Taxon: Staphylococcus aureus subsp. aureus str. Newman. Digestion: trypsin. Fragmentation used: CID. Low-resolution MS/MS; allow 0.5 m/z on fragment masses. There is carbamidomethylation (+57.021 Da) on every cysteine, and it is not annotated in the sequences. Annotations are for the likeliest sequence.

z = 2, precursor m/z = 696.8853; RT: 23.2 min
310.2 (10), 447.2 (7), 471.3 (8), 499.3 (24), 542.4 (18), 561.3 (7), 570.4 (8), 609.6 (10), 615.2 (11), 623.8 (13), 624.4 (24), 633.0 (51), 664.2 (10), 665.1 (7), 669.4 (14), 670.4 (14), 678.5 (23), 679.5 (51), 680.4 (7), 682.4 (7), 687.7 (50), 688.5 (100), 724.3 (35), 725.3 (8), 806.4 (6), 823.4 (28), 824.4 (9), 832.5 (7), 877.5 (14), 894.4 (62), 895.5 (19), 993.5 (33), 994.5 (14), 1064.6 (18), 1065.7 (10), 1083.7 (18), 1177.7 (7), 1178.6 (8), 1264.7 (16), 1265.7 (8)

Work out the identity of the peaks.
y2 +YK	310.2
y3 +H	447.2
y4 +N	561.3
y5 +Y	724.3
y6 +V	823.4
y7 +A	894.4
y8 +V	993.5
y9 +A	1064.6
y10 +L	1177.7
y11 +S	1264.7
y11^2+	633.0
b5	499.3
b6 +A	570.4
b7 +V	669.4
b8 +Y	832.5
b10 +NH	1083.7
y6-NH3	806.4
y7-NH3	877.5
a5	471.3
b10^2+ or a6	542.4
b11^2+ or y11-H2O^2+	623.8
precursor-H2O^2+	687.7
y5 13C	725.3
y6 13C	824.4
y7 13C	895.5
y8 13C	994.5
y9 13C	1065.7
y11 13C	1265.7

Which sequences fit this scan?
KSLAVAVYNHYK - 0.99

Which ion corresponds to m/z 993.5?
You are looking at y8 at m/z 993.5, which corresponds to the last 8 residues (VAVYNHYK), charge 1+.

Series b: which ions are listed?
b5, b6, b7, b8 and b10.